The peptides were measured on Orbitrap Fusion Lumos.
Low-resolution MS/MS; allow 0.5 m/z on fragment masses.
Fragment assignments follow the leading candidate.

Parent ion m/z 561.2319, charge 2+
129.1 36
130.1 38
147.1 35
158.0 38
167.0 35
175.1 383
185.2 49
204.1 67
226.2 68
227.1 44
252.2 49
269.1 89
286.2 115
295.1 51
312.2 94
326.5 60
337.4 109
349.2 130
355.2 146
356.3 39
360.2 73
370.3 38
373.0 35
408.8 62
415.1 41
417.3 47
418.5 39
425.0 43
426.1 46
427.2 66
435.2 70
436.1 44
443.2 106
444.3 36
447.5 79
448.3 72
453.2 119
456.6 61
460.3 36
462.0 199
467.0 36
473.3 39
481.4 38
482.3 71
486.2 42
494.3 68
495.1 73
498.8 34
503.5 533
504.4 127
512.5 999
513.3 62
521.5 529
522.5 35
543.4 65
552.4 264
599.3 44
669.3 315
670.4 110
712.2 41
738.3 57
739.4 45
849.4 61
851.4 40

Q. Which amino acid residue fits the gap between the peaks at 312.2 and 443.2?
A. Peak-to-peak difference 131.0; matches methionine (M), residue mass 131.0.

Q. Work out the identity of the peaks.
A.
y1 +R: 175.1
y2 +H: 312.2
y3 +M: 443.2
y5 +PE: 669.3
b2 +ER: 286.2
b3 +S(ph): 453.2
y2-NH3: 295.1
y6-H3PO4: 738.3
b2-NH3: 269.1
b3-H3PO4: 355.2
b3-H2O: 435.2
b6-H3PO4: 712.2
b7-H3PO4: 849.4
prec-H3PO4++: 512.5
prec-H2O++: 552.4
b3-H3PO4 isotope: 356.3
y3 isotope: 444.3
y5 isotope: 670.4

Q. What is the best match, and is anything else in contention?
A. {"ERS(ph)PEMHR": "99%"}

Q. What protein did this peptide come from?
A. Transmembrane and coiled-coil domains protein 2 (Tmcc2, Q80W04), residues 124 to 131.

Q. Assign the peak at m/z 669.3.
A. You are looking at y5 at m/z 669.3, which corresponds to the last 5 residues (PEMHR), charge 1+.

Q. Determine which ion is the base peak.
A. Ion prec-H3PO4++ is the peak at m/z 512.5: the whole peptide after loss of phosphoric acid.